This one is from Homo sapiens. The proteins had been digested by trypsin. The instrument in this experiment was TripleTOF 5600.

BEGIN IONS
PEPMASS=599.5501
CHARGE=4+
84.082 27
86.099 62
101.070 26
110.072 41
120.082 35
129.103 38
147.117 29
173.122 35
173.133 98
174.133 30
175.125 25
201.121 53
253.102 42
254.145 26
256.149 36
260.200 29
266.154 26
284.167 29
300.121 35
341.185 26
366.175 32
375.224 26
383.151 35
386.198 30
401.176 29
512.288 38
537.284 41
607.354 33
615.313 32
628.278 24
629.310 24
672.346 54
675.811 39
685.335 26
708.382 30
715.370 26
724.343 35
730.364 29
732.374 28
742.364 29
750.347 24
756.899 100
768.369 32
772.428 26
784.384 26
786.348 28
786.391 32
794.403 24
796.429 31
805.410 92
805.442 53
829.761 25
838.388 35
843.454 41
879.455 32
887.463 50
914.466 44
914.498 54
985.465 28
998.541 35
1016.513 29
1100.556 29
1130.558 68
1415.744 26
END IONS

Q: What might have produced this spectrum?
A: ASLNPSDTPPSVVNEDFLHDLK
Reliability: almost certain, 99%

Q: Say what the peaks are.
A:
- 260.200: y2
- 375.224: y3
- 512.288: y4
- 772.428: y6
- 887.463: y7
- 1016.513: y8
- 1130.558: y9
- 615.313: y10 2+
- 1415.744: y12
- 756.899: y13 2+
- 805.410: y14 2+
- 537.284: y14 3+
- 386.198: b4
- 786.348: b8
- 129.103: y1-H2O
- 607.354: y5-H2O
- 254.145: b3-H2O
- 300.121: internal PSD
- 84.082: imm K-NH3
- 86.099: imm L/I
- 110.072: imm H
- 120.082: imm F

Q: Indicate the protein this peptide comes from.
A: Alkyldihydroxyacetonephosphate synthase, peroxisomal (AGPS, O00116), residues 148 to 169.

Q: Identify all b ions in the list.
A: b4 and b8.